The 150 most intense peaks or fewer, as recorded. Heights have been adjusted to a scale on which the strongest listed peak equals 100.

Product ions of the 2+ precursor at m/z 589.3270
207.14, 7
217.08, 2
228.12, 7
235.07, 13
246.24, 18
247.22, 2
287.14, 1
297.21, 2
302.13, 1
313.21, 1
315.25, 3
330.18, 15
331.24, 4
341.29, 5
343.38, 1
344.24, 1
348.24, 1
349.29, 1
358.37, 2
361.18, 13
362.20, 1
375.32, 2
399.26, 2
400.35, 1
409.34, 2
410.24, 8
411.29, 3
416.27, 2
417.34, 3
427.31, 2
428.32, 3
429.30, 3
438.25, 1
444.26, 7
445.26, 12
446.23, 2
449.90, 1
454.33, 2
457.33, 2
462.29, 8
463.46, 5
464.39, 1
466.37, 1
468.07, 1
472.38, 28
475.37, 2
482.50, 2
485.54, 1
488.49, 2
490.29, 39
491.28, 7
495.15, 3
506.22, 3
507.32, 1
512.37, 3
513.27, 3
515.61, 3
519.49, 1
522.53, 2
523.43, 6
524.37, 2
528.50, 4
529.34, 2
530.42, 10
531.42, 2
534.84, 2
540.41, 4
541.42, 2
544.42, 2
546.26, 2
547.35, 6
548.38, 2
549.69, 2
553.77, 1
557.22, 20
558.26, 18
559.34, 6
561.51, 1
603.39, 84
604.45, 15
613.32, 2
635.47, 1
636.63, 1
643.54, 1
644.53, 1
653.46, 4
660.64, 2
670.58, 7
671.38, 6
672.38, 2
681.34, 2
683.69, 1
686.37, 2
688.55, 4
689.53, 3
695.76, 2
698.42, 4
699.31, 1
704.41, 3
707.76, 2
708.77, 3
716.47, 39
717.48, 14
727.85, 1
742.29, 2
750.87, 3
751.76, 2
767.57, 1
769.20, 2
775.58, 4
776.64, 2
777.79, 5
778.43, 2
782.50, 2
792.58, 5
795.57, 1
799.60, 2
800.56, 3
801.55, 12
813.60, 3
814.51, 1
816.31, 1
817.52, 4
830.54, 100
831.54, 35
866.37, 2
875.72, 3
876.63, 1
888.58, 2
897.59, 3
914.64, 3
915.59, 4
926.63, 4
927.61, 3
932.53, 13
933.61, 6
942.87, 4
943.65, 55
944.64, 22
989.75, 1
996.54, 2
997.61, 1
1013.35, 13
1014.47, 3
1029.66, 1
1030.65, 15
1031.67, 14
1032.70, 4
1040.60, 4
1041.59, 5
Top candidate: FSINLLEDVK (secure)
Modifications: none; Chemical formula: C54H88N12O17; Calculated monoisotopic mass: 1176.6390 Da; Explained intensity: 61%; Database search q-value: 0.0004; Protein match: Small ribosomal subunit protein uS3 (rpsC, Q601K8); Position in protein: 29-38; Measured neutral mass: 1176.639 Da
Assignments:
- 246.24: y(2)
- 361.18: y(3)
- 490.29: y(4)
- 603.39: y(5)
- 716.47: y(6)
- 830.54: y(7)
- 943.65: y(8)
- 1030.65: y(9)
- 235.07: b(2)
- 462.29: b(4)
- 688.55: b(6)
- 817.52: b(7)
- 932.53: b(8)
- 698.42: y(6)-H2O
- 217.08: b(2)-H2O
- 330.18: b(3)-H2O
- 444.26: b(4)-H2O
- 445.26: b(4)-NH3
- 800.56: b(7)-NH3
- 915.59: b(8)-NH3
- 207.14: a(2)
- 472.38: y(8) 2+ or y(4)-H2O
- 362.20: y(3) iso1
- 446.23: b(4)-NH3 iso1
- 491.28: y(4) iso1
- 604.45: y(5) iso1
- 699.31: y(6)-H2O iso1
- 717.48: y(6) iso1
- 831.54: y(7) iso1
- 933.61: b(8) iso1
- 944.64: y(8) iso1

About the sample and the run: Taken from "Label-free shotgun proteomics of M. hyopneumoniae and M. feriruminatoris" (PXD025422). Species in the dataset: Mesomycoplasma hyopneumoniae 232 and Mycoplasma feriruminatoris. Experimental condition: strain: 232; material: cells; medium: Hayflick medium without glucose with 0.5% sodium pyruvate; time: 48 h growth. Proteins were cut into peptides with trypsin. Spectra were acquired by CID fragmentation; the instrument was LTQ Orbitrap Velos. MS2 resolution: low (0.5 m/z tolerance).